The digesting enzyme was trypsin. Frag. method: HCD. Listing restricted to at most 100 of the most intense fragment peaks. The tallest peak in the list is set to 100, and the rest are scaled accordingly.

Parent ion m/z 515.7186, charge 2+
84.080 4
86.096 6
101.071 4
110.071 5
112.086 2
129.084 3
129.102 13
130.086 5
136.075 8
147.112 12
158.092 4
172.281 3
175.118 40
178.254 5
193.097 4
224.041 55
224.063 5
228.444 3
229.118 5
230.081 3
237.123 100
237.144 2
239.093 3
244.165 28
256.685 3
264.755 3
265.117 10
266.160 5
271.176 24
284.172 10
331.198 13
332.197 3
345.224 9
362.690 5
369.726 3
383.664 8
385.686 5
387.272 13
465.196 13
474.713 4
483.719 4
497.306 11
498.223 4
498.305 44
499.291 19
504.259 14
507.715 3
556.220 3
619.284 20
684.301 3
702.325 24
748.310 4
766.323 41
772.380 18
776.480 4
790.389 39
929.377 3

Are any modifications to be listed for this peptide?
Yes, record oxidation on M3.

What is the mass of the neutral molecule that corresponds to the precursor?
Applying (m/z − 1.00728) × 2 yields 1029.423 Da.

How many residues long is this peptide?
Residues: 8.

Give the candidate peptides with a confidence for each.
TYM(+15.99)DGYHK 0.99

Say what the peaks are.
147.112 → y(1)
284.172 → y(2)
504.259 → y(4)
619.284 → y(5)
766.323 → y(6)
383.664 → y(6)²⁺
929.377 → y(7)
465.196 → y(7)²⁺
265.117 → b(2)
129.102 → y(1)-H2O
130.086 → y(1)-NH3
266.160 → y(2)-H2O
702.325 → y(6)-CH4SO
748.310 → y(6)-H2O
237.123 → a(2)
483.719 → precursor-CH4SO²⁺
84.080 → imm K-NH3
110.071 → imm H
136.075 → imm Y

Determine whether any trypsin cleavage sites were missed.
Missed sites: 0.

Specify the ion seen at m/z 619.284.
m/z 619.284 is labelled y(5), which refers to the last 5 residues (DGYHK), charge 1+.

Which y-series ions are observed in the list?
y1, y2, y4, y5, y6 and y7.

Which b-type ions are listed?
b2.